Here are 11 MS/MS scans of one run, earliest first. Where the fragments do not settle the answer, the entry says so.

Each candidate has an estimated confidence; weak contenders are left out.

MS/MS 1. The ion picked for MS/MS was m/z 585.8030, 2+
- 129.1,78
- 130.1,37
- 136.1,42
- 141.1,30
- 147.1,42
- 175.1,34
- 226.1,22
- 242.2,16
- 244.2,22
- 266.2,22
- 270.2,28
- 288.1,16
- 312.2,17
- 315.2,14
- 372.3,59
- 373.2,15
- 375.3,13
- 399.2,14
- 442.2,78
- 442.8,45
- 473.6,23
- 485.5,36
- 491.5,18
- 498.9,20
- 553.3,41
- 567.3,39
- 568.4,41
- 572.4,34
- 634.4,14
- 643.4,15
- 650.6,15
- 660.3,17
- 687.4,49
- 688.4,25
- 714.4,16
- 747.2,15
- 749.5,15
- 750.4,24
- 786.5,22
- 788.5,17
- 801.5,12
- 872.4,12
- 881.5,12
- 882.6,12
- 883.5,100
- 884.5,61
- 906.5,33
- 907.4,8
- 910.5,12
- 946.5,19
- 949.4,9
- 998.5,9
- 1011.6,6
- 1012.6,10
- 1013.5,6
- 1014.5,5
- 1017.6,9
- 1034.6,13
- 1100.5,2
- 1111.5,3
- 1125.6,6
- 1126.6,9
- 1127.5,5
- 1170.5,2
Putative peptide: ASEPVDSLPQK
Certainty: very high, 99%
Modifications: none
Precursor error: -1.2 ppm
Stretches of unproven order: A1-S2, P9-Q10
Peak identities:
ion	m/z
y(1)-H2O	129.1
b(2)-H2O	141.1
y(1)	147.1
b(3)-H2O	270.2
b(3)	288.1
y(3)	372.3
y(3) isotope	373.2
y(8)++	442.2
y(4)	485.5
y(5)	572.4
y(6)	687.4
y(6) isotope	688.4
y(7)	786.5
y(8)	883.5
y(8) isotope	884.5
y(9)	1012.6
y(9) isotope	1013.5

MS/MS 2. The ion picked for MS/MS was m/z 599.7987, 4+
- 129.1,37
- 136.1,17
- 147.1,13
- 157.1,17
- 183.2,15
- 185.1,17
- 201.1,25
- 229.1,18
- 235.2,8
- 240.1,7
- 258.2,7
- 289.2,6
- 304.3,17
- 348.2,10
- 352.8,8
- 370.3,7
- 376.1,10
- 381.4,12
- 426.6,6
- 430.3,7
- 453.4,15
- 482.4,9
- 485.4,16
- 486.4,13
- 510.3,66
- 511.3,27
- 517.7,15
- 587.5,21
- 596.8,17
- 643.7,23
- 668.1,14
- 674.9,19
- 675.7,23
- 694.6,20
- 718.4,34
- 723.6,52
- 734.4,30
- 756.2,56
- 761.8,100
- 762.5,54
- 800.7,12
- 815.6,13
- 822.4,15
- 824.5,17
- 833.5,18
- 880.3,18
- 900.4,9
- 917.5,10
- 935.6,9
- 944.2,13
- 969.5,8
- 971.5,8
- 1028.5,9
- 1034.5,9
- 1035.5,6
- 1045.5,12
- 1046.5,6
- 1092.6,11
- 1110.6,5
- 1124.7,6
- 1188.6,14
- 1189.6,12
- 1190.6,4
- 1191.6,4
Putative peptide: LDGSHQELETLKQQAGQEQEK
Certainty: very high, 99%
Modifications: none
Precursor error: +1.7 ppm
Stretches of unproven order: G3-S4, Q6-E7, L8-E9, Q14-A15, G16-E20
Peak identities:
ion	m/z
y(1)-H2O	129.1
y(1)	147.1
a(2)	201.1
b(2)	229.1
b(5)	510.3
b(5) isotope	511.3
y(10)++	587.5
y(17)+++	675.7
y(12)++	694.6
y(6)	718.4
y(19)+++	723.6
y(20)+++	761.8
y(14)++	815.6
y(15)++ or b(8)	880.3
y(8)-NH3	900.4
y(8)	917.5
y(16)++	944.2
y(9)-NH3	1028.5
y(9)	1045.5
y(9) isotope	1046.5
b(10)	1110.6

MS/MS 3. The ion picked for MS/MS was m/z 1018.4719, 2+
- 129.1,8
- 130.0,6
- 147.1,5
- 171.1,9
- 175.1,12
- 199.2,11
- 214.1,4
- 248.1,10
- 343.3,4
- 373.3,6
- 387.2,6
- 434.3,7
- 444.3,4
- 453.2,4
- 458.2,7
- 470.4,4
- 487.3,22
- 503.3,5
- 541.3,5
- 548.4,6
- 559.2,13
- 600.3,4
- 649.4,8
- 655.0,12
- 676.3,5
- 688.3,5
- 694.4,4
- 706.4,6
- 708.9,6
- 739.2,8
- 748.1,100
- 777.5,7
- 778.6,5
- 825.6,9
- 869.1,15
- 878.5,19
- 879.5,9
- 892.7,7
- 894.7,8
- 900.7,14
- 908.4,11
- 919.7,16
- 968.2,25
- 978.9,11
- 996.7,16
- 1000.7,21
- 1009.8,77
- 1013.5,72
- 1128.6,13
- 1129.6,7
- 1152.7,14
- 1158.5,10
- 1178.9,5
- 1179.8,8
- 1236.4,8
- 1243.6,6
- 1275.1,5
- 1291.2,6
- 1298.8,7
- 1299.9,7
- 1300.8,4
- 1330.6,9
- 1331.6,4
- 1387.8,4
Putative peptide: TPTSGDFSDLHTQTNWTK
Certainty: very high, 99%
Modifications: none
Precursor error: +0.5 ppm
Stretches of unproven order: L10-H11
Peak identities:
ion	m/z
y(1)-H2O	129.1
y(1)	147.1
a(2)	171.1
b(2)	199.2
y(2)	248.1
b(4)	387.2
y(3)	434.3
b(5)	444.3
b(6)-H2O	541.3
y(4)	548.4
b(6)	559.2
y(5)	649.4
b(7)-H2O	688.3
b(7)	706.4
y(6)	777.5
y(14)++	825.6
y(15)++	869.1
y(7)	878.5
y(7) isotope	879.5
b(9)	908.4
y(16)++	919.7
y(17)++	968.2
precursor-H2O++	1009.8
y(9)	1128.6
y(9) isotope	1129.6
b(11)	1158.5
y(10)	1243.6
y(11)	1330.6
y(11) isotope	1331.6
b(13)	1387.8

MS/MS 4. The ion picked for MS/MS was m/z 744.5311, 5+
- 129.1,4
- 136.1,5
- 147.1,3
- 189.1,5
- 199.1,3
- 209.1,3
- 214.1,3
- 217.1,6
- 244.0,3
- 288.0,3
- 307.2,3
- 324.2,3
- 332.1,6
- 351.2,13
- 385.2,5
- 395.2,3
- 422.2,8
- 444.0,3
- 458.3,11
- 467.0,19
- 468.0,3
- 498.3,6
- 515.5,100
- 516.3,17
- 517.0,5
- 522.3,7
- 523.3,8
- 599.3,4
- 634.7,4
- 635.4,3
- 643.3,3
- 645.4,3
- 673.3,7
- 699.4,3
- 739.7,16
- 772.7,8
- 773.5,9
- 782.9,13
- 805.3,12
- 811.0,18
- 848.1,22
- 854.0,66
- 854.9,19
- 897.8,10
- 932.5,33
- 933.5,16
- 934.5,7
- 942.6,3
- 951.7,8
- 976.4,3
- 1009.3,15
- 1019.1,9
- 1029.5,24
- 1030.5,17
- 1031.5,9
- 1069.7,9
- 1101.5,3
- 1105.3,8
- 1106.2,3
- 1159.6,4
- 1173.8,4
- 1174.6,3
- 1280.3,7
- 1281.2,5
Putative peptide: VNHATPSAAYAHSADRDWYSDNEMPPEALSQGCK
Certainty: high, 90%
Modifications: none
Precursor error: -0.6 ppm
Stretches of unproven order: V1-N2, P6-D21, P26-A28, S30-Q31, G32-C33
Peak identities:
ion	m/z
y(1)-H2O	129.1
Imm-Y	136.1
y(1)	147.1
b(2)	214.1
y(3)	307.2
b(3)	351.2
b(4)	422.2
y(9)++	467.0
y(10)++	515.5
y(5)	522.3
b(5)	523.3
y(6)	635.4
b(21)+++	772.7
b(22)+++	811.0
b(23)+++	854.0
y(9)	932.5
y(9) isotope	933.5
y(10)	1029.5
y(10) isotope	1030.5
b(23)++	1280.3

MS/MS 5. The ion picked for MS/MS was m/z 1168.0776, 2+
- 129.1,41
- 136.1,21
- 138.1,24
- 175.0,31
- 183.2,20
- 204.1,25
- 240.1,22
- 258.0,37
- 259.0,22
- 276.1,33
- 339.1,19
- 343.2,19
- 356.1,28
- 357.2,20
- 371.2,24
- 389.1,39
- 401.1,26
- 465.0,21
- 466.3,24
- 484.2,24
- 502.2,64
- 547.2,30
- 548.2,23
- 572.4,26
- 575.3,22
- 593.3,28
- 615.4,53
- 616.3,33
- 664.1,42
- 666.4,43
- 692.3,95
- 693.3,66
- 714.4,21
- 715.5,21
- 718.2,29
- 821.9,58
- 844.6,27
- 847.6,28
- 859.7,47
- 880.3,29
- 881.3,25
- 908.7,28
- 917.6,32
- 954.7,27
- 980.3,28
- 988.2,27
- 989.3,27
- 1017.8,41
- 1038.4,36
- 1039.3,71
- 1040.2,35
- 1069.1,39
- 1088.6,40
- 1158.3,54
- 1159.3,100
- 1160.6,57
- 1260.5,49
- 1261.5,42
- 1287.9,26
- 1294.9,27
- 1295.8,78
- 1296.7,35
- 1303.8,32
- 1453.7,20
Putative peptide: STSIIIMLTDGDANTGESRPEK
Certainty: high, 90%
Modifications: none
Precursor error: +1.4 ppm
Stretches of unproven order: S1-I4, M7-D10, G11-D12, A13-E17, S18-K22
Peak identities:
ion	m/z
y(1)-H2O	129.1
y(2) or b(3)	276.1
y(3)-NH3	356.1
b(4)-H2O	371.2
b(4)	389.1
b(5)-H2O	484.2
b(5)	502.2
y(11)-H2O++	593.3
b(6)	615.4
y(5)	616.3
y(17)++	917.6
y(10)	1088.6
precursor-H2O++	1159.3
y(12)	1260.5
y(12) isotope	1261.5

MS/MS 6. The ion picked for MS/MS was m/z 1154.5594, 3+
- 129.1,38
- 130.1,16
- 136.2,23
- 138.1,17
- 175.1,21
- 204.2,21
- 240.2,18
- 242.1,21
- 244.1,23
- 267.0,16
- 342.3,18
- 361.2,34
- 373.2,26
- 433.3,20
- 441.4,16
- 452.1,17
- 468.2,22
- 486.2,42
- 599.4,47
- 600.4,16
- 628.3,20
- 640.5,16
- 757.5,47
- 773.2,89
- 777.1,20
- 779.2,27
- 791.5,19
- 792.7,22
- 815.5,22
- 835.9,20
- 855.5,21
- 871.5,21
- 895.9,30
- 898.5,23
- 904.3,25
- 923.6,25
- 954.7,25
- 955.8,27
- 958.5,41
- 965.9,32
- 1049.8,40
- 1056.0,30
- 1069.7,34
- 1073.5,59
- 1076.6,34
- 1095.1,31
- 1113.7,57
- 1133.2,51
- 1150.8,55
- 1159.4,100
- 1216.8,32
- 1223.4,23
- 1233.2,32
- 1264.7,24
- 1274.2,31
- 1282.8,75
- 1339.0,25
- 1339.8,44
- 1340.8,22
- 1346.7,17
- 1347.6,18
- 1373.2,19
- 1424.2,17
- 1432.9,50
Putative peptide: ATAELIWLNGKEEEELACDWSDSNPNISAKK
Certainty: very high, 99%
Modifications: none
Precursor error: +3.1 ppm
Stretches of unproven order: A1-A3, N9-G10, E12-D19, W20-S21, P25-I27, S28-A29
Peak identities:
ion	m/z
y(1)-H2O	129.1
y(2)++	138.1
b(3)	244.1
b(4)	373.2
y(4)	433.3
b(5)-H2O	468.2
b(5)	486.2
b(6)	599.4
b(6) isotope	600.4
y(7)	757.5
y(23)+++	855.5
y(8)	871.5
b(8)	898.5
y(9)	958.5
b(10)	1069.7
y(10)	1073.5
y(20)++	1133.2
y(23)++	1282.8
y(24)++	1339.0
y(12)	1346.7
y(12) isotope	1347.6

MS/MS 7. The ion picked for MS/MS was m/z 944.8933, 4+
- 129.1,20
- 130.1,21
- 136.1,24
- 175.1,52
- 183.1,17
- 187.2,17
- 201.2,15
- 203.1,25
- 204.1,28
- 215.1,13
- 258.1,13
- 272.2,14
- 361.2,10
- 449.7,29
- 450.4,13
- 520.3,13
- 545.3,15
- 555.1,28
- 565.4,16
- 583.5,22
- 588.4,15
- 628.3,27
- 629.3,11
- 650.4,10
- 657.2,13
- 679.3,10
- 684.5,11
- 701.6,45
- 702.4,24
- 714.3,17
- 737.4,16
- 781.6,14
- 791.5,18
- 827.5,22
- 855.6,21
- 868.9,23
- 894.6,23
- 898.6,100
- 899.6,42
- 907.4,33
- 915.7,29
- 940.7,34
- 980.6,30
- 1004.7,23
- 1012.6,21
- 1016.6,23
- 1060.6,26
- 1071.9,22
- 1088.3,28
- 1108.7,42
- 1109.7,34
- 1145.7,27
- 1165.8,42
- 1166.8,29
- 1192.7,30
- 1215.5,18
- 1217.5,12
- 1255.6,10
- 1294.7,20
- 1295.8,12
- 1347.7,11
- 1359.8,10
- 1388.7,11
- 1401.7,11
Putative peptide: MACGAEFSM[Oxidation]LMDCKGNLYSFGCPEYGQLGHNSDGK
Certainty: low, 40%
Lower-ranked matches: MACGAEFSMLM[Oxidation]DCKGNLYSFGCPEYGQLGHNSDGK (low, 40%); M[Oxidation]ACGAEFSMLMDCKGNLYSFGCPEYGQLGHNSDGK (very low, 5%)
These differ only in where the modification sits.
Peak identities (first sequence):
ion	m/z
y(1)-H2O	129.1
y(1)-NH3	130.1
Imm-Y	136.1
a(2)	175.1
y(2)-NH3	187.2
b(2)	203.1
y(2)	204.1
y(5)	520.3
y(11)++	588.4
y(6)	657.2
y(13)++	701.6
y(7)	714.3
y(15)++	781.6
y(8)	827.5
y(17)++	898.6
y(25)+++	907.4
precursor-H2O++++	940.7
y(10)	1012.6
b(20)++	1108.7
y(33)+++	1192.7
y(13)	1401.7

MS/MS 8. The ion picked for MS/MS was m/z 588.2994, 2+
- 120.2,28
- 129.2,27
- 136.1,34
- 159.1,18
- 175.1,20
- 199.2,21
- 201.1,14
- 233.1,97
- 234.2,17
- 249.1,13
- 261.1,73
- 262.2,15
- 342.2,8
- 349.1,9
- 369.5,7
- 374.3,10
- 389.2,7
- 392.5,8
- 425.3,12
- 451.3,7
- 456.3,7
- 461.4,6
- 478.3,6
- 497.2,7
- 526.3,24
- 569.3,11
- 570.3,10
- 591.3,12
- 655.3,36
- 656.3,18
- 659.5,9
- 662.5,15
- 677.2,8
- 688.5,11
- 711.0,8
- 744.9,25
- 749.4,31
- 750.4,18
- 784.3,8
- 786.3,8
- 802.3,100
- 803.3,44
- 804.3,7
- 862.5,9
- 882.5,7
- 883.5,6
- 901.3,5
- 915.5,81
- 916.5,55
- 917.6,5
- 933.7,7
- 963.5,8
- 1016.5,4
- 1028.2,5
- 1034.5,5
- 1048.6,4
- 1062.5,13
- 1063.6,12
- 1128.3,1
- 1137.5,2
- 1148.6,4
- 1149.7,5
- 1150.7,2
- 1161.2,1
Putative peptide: LFIFETFCR
Certainty: very high, 99%
Modifications: none
Precursor error: -0.2 ppm
Stretches of unproven order: F7-C8
Peak identities:
ion	m/z
Imm-F	120.2
y(1)	175.1
a(2)	233.1
b(2)	261.1
b(3)	374.3
y(3)	425.3
y(4)	526.3
y(5)	655.3
y(5) isotope	656.3
y(6)-H2O	784.3
y(6)	802.3
y(6) isotope	803.3
y(7)	915.5
y(7) isotope	916.5
y(8)	1062.5

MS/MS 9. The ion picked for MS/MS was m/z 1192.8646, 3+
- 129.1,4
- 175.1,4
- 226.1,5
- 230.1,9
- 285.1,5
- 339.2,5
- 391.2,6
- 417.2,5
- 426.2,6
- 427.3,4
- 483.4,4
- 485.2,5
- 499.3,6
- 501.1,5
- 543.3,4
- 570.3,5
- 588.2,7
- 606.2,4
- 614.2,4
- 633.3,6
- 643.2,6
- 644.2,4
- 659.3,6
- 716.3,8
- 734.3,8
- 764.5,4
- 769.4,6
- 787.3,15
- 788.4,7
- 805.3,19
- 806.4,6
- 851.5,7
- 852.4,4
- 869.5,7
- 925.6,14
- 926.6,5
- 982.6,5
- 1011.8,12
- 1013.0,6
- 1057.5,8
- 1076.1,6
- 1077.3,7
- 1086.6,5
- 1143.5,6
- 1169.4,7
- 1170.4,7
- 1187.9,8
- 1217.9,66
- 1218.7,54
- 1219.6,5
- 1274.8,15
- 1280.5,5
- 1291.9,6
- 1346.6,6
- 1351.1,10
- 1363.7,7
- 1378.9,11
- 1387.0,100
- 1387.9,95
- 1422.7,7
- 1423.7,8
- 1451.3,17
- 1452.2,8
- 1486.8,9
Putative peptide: DGGMSSAAGAPQLPGEEGDRSQDVWQWMLESER
Certainty: high, 90%
Modifications: none
Precursor error: +1.1 ppm
Stretches of unproven order: D1-G3, M4-A7, A8-G9, P11-L13, P14-E16, G18-D19, R20-D23, V24-W27, L29-E30, S31-E32
Peak identities:
ion	m/z
y(1)	175.1
b(3)	230.1
y(3)	391.2
b(7)-H2O	588.2
b(7)	606.2
y(5)	633.3
b(8)-H2O	659.3
b(9)-H2O	716.3
b(9)	734.3
y(6)	764.5
b(17)-H2O++	769.4
b(10)-H2O	787.3
b(10)-H2O isotope	788.4
b(10)	805.3
b(10) isotope	806.4
y(14)++	925.6
y(16)++	1011.8
y(17)++	1076.1
b(13)	1143.5
y(20)++	1217.9
b(15)-NH3	1280.5
y(10)-NH3	1346.6
y(10)	1363.7
y(23)++	1387.0

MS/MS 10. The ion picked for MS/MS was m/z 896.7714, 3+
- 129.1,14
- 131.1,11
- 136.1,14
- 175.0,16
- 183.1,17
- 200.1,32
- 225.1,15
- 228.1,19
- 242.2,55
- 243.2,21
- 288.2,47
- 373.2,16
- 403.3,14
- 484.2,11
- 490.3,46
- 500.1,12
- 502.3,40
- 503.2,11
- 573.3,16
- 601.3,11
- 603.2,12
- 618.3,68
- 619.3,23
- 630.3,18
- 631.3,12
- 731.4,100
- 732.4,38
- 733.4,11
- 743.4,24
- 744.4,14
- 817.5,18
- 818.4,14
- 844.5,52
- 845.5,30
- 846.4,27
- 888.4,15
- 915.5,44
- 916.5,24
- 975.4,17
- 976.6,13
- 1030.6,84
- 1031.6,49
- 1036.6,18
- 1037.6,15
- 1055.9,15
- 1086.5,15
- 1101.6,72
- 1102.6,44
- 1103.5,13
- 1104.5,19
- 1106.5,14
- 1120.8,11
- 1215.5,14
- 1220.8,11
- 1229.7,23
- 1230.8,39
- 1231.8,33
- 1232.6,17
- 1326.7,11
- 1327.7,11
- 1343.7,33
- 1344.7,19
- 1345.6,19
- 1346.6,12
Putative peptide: LQMEAGLCEEQLNQADALLQSDIR
Certainty: very high, 99%
Modifications: none
Precursor error: +1.1 ppm
Stretches of unproven order: L1-Q2, C8-E9, Q11-L12
Peak identities:
ion	m/z
y(1)	175.0
b(2)-NH3	225.1
b(2)	242.2
y(2)	288.2
b(3)	373.2
y(3)	403.3
b(4)-H2O	484.2
y(4)	490.3
b(4)	502.3
b(4) isotope	503.2
b(5)	573.3
y(5)-NH3	601.3
y(5)	618.3
y(5) isotope	619.3
b(6)	630.3
y(6)	731.4
y(6) isotope	732.4
b(7)	743.4
b(7) isotope	744.4
y(7)	844.5
y(7) isotope	845.5
y(8)	915.5
y(8) isotope	916.5
b(9)	975.4
y(9)	1030.6
y(9) isotope	1031.6
b(10)-H2O	1086.5
y(10)	1101.6
y(10) isotope	1102.6
b(10)	1104.5
y(11)	1229.7
y(12)-NH3	1326.7
y(12)	1343.7
y(12) isotope	1344.7

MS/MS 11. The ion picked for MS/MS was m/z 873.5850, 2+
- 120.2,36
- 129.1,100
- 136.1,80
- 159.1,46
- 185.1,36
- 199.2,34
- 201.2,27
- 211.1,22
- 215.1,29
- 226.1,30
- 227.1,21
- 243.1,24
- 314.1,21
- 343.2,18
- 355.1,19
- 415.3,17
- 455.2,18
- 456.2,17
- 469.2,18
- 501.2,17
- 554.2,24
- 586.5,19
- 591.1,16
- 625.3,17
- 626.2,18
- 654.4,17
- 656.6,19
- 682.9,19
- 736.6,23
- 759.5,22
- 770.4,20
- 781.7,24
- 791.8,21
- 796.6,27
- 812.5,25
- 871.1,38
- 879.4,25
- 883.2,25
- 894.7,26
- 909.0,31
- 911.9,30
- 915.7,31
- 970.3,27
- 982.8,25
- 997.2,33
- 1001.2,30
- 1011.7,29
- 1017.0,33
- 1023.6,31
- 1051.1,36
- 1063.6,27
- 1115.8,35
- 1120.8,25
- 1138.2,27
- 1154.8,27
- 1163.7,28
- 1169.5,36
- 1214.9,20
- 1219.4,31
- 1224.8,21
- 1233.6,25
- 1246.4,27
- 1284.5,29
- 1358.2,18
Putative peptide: QLVRKILIVIARPAR
Certainty: low, 60%
Peak identities:
ion	m/z
y(3)	343.2
a(4)	469.2
b(5)	625.3
b(9)	1063.6

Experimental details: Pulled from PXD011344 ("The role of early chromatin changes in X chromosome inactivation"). Sample species: Mus musculus. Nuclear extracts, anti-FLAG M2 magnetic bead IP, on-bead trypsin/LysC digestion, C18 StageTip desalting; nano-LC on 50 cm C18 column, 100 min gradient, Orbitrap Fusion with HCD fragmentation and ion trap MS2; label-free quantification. The sample: strain: TX1072 female embryonic stem cell line or derived clone; material: embryonic stem cell nuclear extract; extract: anti-FLAG immunoprecipitation, on-bead digest. Protease used: trypsin. Setup: Orbitrap Fusion, HCD. Fragment masses are of low resolution, good to about 0.5 m/z.